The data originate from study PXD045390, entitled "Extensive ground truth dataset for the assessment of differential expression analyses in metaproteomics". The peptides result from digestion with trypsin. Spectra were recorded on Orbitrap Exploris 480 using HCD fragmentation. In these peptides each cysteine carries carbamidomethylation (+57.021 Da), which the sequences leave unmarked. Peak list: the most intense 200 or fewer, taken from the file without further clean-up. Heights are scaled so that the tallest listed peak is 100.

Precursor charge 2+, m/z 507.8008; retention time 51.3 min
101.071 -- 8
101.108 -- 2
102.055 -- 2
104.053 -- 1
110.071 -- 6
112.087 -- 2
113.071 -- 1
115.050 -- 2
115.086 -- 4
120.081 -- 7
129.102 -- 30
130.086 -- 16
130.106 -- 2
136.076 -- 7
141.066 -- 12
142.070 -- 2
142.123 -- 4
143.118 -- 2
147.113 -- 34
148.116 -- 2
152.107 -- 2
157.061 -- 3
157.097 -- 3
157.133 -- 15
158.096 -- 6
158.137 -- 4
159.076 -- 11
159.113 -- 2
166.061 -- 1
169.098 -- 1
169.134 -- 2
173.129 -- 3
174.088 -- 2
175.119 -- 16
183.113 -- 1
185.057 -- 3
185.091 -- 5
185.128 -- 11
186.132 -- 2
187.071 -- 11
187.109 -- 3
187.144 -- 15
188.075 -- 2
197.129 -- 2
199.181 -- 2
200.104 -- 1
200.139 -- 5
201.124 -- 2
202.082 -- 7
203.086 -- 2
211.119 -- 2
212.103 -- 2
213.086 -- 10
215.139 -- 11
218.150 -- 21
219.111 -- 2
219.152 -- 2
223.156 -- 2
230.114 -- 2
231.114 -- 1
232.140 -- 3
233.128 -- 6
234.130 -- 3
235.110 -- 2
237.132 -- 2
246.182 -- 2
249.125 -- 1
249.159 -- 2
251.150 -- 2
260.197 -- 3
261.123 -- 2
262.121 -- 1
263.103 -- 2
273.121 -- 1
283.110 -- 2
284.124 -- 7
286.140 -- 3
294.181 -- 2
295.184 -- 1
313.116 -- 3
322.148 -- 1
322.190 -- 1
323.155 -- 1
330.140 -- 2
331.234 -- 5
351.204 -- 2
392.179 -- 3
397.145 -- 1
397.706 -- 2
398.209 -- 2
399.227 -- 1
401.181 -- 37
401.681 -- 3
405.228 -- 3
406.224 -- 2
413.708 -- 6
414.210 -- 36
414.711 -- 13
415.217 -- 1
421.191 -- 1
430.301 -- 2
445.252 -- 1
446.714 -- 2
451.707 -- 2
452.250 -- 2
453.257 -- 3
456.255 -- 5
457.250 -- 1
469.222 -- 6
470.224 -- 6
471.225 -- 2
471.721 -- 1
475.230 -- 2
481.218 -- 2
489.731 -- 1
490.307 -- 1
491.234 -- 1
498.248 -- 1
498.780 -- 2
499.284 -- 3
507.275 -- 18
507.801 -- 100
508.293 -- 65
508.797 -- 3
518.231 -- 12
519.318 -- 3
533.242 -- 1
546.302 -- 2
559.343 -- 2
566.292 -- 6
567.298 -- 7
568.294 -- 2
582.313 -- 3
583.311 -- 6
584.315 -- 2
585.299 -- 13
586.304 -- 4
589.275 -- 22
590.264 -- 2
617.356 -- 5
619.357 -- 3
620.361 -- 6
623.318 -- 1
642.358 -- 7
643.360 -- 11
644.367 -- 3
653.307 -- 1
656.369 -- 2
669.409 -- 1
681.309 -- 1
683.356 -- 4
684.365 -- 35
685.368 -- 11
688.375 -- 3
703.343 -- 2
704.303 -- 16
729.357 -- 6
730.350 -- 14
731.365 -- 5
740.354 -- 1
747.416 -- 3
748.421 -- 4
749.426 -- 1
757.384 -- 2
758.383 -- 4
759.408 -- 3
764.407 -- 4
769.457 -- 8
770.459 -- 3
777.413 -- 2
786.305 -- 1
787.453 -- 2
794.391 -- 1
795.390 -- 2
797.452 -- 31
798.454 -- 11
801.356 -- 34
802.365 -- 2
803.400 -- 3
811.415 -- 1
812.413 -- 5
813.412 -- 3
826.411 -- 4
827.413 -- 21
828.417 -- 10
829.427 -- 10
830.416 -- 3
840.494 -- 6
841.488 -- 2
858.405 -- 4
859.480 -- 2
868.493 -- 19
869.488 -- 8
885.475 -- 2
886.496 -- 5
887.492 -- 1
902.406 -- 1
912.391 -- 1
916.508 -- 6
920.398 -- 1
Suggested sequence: ARLDEVLAK
Estimated probability: 99%
Elemental formula: C44H79N13O14 | Precursor error: +0.1 ppm | Matched intensity: 32% | Bond coverage: 6 of 8 | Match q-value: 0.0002 | Observed mass: 1013.587 Da | Order not fixed by the main ion series: A1-R2, L3-D4
Interpreted peaks: precursor^2 (507.801) | b6 (684.365) | y1 (147.113) | b7 (797.452) | y1-H2O (129.102) | y2 (218.150) | b8 (868.493) | y1-NH3 (130.086) | b5 (585.299) | b7 iso1 (798.454) | b6 iso1 (685.368) | a7 (769.457) | a8 (840.494) | y3 (331.234) | y2-H2O (200.139) | b4 (456.255) | b5 iso1 (586.304) | precursor-NH3^2 (499.284) | a7 iso1 (770.459) | y5 (559.343) | y2-NH3 (201.124) | a6 (656.369) | b2-NH3 (211.119) | y7 (787.453) | y2 iso1 (219.152) | E immonium (102.055) | R-NH3 immonium (112.087) | y1 iso1 (148.116) | K immonium (101.108) | y4 (430.301) | y1-H2O iso1 (130.106) | b7^2 (399.227)
Further peaks fit a co-eluting peptide: ITPDAPMDR (2+), giving y1 (175.119) | b2 (215.139) | y5 (589.275) | y6 (704.303) | y7 (801.356) | y8 (902.406)